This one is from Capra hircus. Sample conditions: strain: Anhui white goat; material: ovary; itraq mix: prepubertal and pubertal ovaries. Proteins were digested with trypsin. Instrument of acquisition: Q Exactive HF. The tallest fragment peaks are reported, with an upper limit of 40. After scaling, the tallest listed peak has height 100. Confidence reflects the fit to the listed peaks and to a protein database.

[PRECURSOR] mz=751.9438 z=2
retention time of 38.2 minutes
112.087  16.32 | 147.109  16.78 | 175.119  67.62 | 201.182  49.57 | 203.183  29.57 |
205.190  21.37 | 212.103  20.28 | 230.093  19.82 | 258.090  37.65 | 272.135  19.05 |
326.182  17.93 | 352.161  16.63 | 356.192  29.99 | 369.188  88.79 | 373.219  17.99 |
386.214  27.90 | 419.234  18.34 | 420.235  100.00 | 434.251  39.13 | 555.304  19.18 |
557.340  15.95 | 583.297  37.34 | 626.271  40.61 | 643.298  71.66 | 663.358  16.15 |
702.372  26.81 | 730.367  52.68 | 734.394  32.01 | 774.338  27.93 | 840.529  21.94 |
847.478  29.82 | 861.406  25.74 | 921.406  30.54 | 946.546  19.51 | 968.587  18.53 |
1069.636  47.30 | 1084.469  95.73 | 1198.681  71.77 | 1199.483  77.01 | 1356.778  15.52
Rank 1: [iTRAQ8plex]-ETQALVLAPTR (near certain)
Calculated monoisotopic mass: 1501.8771 Da
Order not shown by the fragments: L7-A8, P9-T10
Identified fragments:
112.087  16.32 (immonium R-NH3) | 147.109  16.78 (n/a) | 175.119  67.62 (y1) | 201.182  49.57 (n/a) | 203.183  29.57 (n/a) |
205.190  21.37 (n/a) | 212.103  20.28 (n/a) | 230.093  19.82 (n/a) | 258.090  37.65 (n/a) | 272.135  19.05 (n/a) |
326.182  17.93 (n/a) | 352.161  16.63 (n/a) | 356.192  29.99 (y3-NH3) | 369.188  88.79 (n/a) | 373.219  17.99 (y3) |
386.214  27.90 (n/a) | 419.234  18.34 (n/a) | 420.235  100.00 (n/a) | 434.251  39.13 (b1) | 555.304  19.18 (n/a) |
557.340  15.95 (y5) | 583.297  37.34 (n/a) | 626.271  40.61 (n/a) | 643.298  71.66 (n/a) | 663.358  16.15 (b3) |
702.372  26.81 (n/a) | 730.367  52.68 (n/a) | 734.394  32.01 (b4) | 774.338  27.93 (n/a) | 840.529  21.94 (y8) |
847.478  29.82 (b5) | 861.406  25.74 (n/a) | 921.406  30.54 (n/a) | 946.546  19.51 (b6) | 968.587  18.53 (y9) |
1069.636  47.30 (y10) | 1084.469  95.73 (n/a) | 1198.681  71.77 (n/a) | 1199.483  77.01 (n/a) | 1356.778  15.52 (n/a)
Probably mixed in: [iTRAQ8plex]-DYFMPC[Carbamidomethyl]PNR/2 at m/z 752.35, with y3 (386.21) | b2 (583.30) | y5 (643.30) | b3 (730.37) | y6 (774.34) | b4 (861.41) | y7 (921.41) | y8 (1084.47)